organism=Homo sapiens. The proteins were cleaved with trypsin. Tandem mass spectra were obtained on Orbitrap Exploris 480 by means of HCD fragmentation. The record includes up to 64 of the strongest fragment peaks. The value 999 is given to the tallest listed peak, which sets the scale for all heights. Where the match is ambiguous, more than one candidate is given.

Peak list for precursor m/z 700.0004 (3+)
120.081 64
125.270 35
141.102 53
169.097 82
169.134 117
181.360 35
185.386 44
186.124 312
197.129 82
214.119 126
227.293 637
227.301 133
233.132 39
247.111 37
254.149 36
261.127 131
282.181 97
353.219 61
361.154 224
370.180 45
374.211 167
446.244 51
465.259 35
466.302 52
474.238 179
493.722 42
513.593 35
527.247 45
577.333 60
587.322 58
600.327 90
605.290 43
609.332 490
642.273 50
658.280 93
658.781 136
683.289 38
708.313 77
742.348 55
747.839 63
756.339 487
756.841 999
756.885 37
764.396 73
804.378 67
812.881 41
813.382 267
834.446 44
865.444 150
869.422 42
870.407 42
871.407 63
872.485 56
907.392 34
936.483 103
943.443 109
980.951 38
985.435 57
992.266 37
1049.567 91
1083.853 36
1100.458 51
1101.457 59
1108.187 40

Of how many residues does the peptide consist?
The peptide has 20 residues.

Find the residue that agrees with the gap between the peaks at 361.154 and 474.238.
Observed 113.084, residue mass 113.084, matched to leucine or isoleucine (L/I).

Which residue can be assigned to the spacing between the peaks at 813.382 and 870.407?
The spacing of 57.025 matches glycine (G), whose residue mass is 57.021.

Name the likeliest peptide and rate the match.
NVM[+15.9949]LLPVGSADDGAHSQNEK - 99%

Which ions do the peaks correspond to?
mz,ion
756.339,y15++
186.124,a2+
813.382,y7+
361.154,b3+
474.238,b4+
374.211,int. M[+15.9949]LL
658.781,y13++ isotope
214.119,b2+
658.280,y13++
1049.567,b11-CH4SO+
1101.457,y10+ isotope
587.322,b5+
985.435,y9+
742.348,y6+
1100.458,y10+
446.244,a4+
527.247,int. PVGSAD
605.290,y5+
870.407,y8+
869.422,y17++
812.881,y16++
254.149,int. PVG

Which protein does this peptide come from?
Cytosolic non-specific dipeptidase (CNDP2, Q96KP4), residues 431 to 450.